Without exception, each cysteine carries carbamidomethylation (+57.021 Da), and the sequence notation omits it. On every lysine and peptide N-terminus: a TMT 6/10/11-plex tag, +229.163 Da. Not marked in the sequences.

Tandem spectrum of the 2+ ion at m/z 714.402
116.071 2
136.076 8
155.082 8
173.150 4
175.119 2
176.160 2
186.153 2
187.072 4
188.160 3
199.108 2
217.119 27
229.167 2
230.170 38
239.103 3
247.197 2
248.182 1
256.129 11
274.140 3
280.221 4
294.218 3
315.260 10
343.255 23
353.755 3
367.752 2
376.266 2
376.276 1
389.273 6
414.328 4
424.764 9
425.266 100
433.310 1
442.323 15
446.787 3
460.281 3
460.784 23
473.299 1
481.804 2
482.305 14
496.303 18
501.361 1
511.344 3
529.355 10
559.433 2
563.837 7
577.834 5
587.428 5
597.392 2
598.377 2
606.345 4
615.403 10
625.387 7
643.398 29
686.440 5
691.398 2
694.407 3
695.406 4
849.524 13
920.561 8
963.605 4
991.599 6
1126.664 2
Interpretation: KFDAAYGPT
ID confidence: 0.99
Mods: only the fixed ones
Elemental formula: C61[13C]8H104N12[15N]2O18
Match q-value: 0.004
Source protein: Geranylgeranyl diphosphate reductase, chloroplastic (EMIHUDRAFT_432259, R1C779)
Observed mass: 1426.789 Da
Cleavage: one end was not made by the enzyme
Residues the ladder does not order: F2-D3, P8-T9
Annotated peaks:
* 217.12 = y_2
* 274.14 = y_3
* 587.43 = b_1
* 849.52 = b_3
* 920.56 = b_4
* 460.78 = b_4^2
* 991.60 = b_5
* 496.30 = b_5^2
* 577.83 = b_6^2
* 606.35 = b_7^2
* 199.11 = y_2-H2O
* 256.13 = y_3-H2O
* 559.43 = a_1
* 963.61 = a_5
* 136.08 = immonium Y
* 230.17 = tag ion

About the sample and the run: Derived from Emiliania huxleyi. Cleaved with trypsin. Peptides were fragmented with HCD and the spectra were recorded on Q Exactive HF.